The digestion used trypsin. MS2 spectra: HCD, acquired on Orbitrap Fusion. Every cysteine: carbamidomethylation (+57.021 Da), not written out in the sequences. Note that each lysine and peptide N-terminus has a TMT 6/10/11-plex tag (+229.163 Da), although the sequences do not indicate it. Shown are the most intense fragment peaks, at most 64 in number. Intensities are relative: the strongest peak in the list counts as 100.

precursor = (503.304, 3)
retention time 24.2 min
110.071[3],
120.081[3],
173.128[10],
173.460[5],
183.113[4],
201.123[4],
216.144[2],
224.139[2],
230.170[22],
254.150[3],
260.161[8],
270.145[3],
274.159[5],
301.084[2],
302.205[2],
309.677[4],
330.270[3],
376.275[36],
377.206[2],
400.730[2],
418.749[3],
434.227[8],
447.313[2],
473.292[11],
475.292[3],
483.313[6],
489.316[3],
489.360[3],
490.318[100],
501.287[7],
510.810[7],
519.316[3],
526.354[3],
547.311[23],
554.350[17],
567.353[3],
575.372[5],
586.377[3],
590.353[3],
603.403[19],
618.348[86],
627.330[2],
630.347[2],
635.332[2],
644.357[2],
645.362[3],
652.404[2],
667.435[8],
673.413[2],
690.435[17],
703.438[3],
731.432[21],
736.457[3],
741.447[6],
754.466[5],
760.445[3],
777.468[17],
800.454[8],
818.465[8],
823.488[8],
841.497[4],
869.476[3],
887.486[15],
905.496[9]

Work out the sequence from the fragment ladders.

The precursor is at m/z 503.304, its charge is 3+, and its neutral mass is 1506.890 Da.

y ladder, starting at 19.018 for water plus a proton, read from the C-terminus:
y1 376.275: +357.257 = K(+229.16)
y2 490.318: +114.043 = N
y3 603.403: +113.085 = L/I
y4 690.435: +87.032 = S
y5 777.468: +87.033 = S
What remains between the final y ion and the whole peptide (MH+)? 730.43 = unidentified residues

b series from the N-terminal end, starting value H+ (1.007):
b1 377.206: +376.199 = M(+15.99) with the terminal +229.16
b2 434.227: +57.021 = G
b3 547.311: +113.084 = L/I
b4 618.348: +71.037 = A
b5 731.432: +113.084 = L/I
b6 818.465: +87.033 = S
b7 905.496: +87.031 = S
From the last b ion up to MH+ less water: 584.39 = unidentified residues

Spectrum assigned to M(+15.99)GLALSSLNK (calc. 1506.885 Da). The ladders do not distinguish L from I.

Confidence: confident
Assigned peaks:
internal-LS-CO: 173.128
internal-LS-H2O: 183.113
internal-LS: 201.123
intact tag: 230.170
y(3)++: 302.205
y(1)+: 376.275
b(1)+: 377.206
b(2)+: 434.227
y(2)-NH3+: 473.292
b(3)-CH4SO+: 483.313
y(2)+: 490.318
a(3)+: 519.316
b(3)+: 547.311
b(4)-CH4SO+: 554.350
y(3)-NH3+: 586.377
a(4)+: 590.353
y(3)+: 603.403
b(4)+: 618.348
b(5)-CH4SO+: 667.435
y(4)-NH3+: 673.413
y(4)+: 690.435
a(5)+: 703.438
b(5)+: 731.432
b(6)-CH4SO+: 754.466
y(5)-NH3+: 760.445
y(5)+: 777.468
b(6)-H2O+: 800.454
b(6)+: 818.465
b(7)-CH4SO+: 841.497
b(7)-H2O+: 887.486
b(7)+: 905.496